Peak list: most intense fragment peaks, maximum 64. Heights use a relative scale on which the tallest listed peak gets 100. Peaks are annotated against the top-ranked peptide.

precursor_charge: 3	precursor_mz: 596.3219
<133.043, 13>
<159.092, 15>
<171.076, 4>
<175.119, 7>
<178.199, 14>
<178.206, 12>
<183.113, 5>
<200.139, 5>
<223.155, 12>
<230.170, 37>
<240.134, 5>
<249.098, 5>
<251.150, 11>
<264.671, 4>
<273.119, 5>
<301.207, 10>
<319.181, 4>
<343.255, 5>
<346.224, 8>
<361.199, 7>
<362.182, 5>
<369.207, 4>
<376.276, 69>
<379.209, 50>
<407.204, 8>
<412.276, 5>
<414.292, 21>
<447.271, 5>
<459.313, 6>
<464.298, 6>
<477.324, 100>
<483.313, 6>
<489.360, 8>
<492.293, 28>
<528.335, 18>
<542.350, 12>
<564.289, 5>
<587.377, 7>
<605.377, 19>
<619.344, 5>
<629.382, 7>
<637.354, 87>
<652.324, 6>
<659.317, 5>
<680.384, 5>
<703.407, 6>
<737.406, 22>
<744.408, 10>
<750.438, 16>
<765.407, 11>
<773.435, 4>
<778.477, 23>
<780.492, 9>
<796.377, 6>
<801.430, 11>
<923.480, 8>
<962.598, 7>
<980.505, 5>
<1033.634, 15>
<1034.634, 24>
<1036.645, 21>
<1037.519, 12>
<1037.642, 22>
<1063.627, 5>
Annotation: 133.043 -> C(cam) immonium, 223.155 -> HI-CO internal, 230.170 -> intact tag, 251.150 -> HI internal, 273.119 -> TGN internal, 319.181 -> y3^2+, 361.199 -> b3-H2O, 362.182 -> b3-NH3, 376.276 -> y1, 379.209 -> b3, 459.313 -> y2-H2O, 464.298 -> a4, 477.324 -> y2, 492.293 -> b4, 605.377 -> b5, 619.344 -> y3-H2O, 637.354 -> y3, 750.438 -> y4, 765.407 -> b6, 923.480 -> b8, 1037.519 -> b9
ID: IQHILC(+57.02)TGNLC(+57.02)TK(+229.16)
Estimated probability: 0.99
Molecular formula: C73[13C]4H132N21[15N]O22S2
Calculated mass: 1785.9433 Da
Error: +0.3 ppm
Share of listed intensity explained: 55%
Backbone bonds with an ion: 9 of 12
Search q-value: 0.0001
Neutral mass: 1785.944 Da

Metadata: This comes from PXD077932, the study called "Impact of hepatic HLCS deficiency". The material is from Mus musculus. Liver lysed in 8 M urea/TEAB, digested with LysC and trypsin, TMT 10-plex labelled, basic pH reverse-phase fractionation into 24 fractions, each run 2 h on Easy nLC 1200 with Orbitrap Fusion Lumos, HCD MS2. Sample details: run type: fraction series; material: liver; genotype: Hlcs floxed; time: 24 h fasted; tmt mix: eGFP-injected control and iCre-injected Hlcs liver knockout; fraction: 5. Protease used: trypsin. The measurements used Orbitrap Fusion Lumos as the mass spectrometer and HCD for fragmentation.